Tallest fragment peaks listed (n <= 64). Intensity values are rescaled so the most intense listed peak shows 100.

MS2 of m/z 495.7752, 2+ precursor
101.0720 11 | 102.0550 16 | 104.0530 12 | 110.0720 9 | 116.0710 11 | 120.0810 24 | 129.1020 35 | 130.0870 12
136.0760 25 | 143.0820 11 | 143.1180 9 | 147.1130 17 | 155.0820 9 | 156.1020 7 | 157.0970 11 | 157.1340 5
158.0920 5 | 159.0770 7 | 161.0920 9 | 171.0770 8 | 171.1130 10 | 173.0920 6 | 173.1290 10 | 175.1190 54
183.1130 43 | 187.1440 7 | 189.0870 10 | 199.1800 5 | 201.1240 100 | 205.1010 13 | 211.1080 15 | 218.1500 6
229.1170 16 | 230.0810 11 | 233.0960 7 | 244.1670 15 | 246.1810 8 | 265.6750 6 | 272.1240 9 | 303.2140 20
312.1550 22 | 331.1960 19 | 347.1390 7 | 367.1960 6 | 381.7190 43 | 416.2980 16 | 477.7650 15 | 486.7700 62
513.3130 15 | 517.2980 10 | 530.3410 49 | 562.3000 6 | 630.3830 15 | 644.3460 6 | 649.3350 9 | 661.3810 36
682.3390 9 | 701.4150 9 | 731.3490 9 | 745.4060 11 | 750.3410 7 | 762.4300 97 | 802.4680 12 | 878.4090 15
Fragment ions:
y1	175.1190
y2	303.2140
y3	416.2980
y4	530.3410
y4++	265.6750
y5	661.3810
y5++	331.1960
y6	762.4300
y6++	381.7190
b2	229.1170
y1-NH3	158.0920
y4-NH3	513.3130
y6-NH3	745.4060
b2-H2O	211.1080
b3-H2O	312.1550
a1	102.0550
a2	201.1240
precursor-H2O++	486.7700
internal TM-CO	205.1010
internal TM	233.0960
internal TMN	347.1390
imm(M)	104.0530
Possible sequences:
#1 EVTMNIKR 0.99
Modifications: none | Chemical formula: C41H75N13O13S | Theoretical neutral mass: 989.5328 Da | Cleavages seen: 6 of 7 | Organism: Burkholderia thailandensis | Neutral mass: 989.536 Da

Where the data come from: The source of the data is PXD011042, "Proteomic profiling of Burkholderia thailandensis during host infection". The study covers Homo sapiens and Burkholderia thailandensis. Click reaction with biotin-alkyne and streptavidin enrichment; short SDS-PAGE lane cut into 10 bands, in-gel trypsin digestion; nanoLC C18 coupled to Q Exactive, data-dependent top-15, label-free spectral counting. Experimental condition: extract: total lysate (input); fraction: gel band 10. The peptides result from digestion with trypsin. Tandem mass spectra were obtained on Q Exactive.